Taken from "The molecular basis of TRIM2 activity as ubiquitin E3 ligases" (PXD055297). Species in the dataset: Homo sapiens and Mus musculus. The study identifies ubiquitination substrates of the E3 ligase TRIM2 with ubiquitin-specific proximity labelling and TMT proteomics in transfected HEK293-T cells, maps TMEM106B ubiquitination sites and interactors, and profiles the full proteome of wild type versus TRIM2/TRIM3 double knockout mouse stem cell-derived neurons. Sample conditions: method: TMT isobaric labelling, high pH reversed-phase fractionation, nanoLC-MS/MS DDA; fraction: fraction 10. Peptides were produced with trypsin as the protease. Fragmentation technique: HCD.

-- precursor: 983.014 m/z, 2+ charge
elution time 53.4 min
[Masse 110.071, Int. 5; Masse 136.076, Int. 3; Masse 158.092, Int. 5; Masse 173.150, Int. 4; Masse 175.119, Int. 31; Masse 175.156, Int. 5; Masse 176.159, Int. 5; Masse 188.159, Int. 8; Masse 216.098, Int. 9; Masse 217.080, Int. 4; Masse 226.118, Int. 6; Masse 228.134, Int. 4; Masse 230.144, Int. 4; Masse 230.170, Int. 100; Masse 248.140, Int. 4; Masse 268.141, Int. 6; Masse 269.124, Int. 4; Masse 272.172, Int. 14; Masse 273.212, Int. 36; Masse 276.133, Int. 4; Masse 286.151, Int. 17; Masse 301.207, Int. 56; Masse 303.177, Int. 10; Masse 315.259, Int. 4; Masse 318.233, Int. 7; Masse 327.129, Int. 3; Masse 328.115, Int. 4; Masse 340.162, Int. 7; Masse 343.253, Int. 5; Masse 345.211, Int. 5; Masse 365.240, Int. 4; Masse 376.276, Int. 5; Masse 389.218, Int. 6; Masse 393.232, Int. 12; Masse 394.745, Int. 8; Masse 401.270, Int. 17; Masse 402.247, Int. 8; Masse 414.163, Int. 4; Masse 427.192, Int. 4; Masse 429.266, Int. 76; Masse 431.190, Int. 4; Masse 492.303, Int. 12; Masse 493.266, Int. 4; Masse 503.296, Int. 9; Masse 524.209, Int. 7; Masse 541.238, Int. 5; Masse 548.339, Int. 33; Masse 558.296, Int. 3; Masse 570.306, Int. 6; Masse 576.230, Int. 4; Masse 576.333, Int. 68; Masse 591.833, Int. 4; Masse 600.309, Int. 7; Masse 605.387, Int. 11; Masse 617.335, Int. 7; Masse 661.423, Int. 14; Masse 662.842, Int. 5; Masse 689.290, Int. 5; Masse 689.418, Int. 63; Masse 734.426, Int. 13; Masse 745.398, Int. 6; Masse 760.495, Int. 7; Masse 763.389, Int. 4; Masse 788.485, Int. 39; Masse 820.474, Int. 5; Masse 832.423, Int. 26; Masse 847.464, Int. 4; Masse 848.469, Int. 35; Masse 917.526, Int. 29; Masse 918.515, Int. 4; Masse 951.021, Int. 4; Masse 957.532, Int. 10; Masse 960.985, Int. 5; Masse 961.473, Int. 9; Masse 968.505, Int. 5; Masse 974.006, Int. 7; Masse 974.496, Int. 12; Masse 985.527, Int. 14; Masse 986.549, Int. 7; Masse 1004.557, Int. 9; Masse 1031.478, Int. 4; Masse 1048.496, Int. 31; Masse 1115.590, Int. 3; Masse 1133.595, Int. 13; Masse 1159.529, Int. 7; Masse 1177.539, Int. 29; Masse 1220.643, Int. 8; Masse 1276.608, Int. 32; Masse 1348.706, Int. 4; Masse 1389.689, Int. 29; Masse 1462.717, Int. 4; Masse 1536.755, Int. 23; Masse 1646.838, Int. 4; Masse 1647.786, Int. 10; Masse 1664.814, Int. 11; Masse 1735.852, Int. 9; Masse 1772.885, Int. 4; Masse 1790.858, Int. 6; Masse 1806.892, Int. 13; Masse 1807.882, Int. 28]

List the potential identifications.
[+229.1629]-AQFLVESESQNTVQR [almost certain, 99%]

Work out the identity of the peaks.
175.119 → y1
303.177 → y2
402.247 → y3
503.296 → y4
617.335 → y5
745.398 → y6
832.423 → y7
961.473 → y8
1048.496 → y9
1177.539 → y10
1276.608 → y11
1389.689 → y12
1536.755 → y13
1664.814 → y14
301.207 → b1
429.266 → b2
576.333 → b3
689.418 → b4
788.485 → b5
917.526 → b6
1004.557 → b7
1133.595 → b8
1220.643 → b9
1348.706 → b10
1462.717 → b11
158.092 → y1-NH3
286.151 → y2-NH3
600.309 → y5-NH3
1031.478 → y9-NH3
1159.529 → y10-H2O
1646.838 → y14-H2O
1647.786 → y14-NH3
986.549 → b7-H2O
1115.590 → b8-H2O
1772.885 → b14-H2O
273.212 → a1
401.270 → a2
548.339 → a3
661.423 → a4
760.495 → a5
974.006 → precursor-H2O++
974.496 → precursor-NH3++
216.098 → internal-SQ
217.080 → internal-ES
228.134 → internal-VQ
248.140 → internal-QF-CO
276.133 → internal-QF
389.218 → internal-QFL
431.190 → internal-SQNT
230.170 → cleaved tag

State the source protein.
DNA excision repair protein ERCC-6-like (Ercc6l, Q8BHK9, Mus musculus), residues 707 to 721.

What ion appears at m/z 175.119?
Ion: y1. m/z: 175.119. Corresponds to the last residue (R), charge 1+.

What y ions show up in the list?
y1, y2, y3, y4, y5, y6, y7, y8, y9, y10, y11, y12, y13 and y14.

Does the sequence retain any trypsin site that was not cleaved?
None.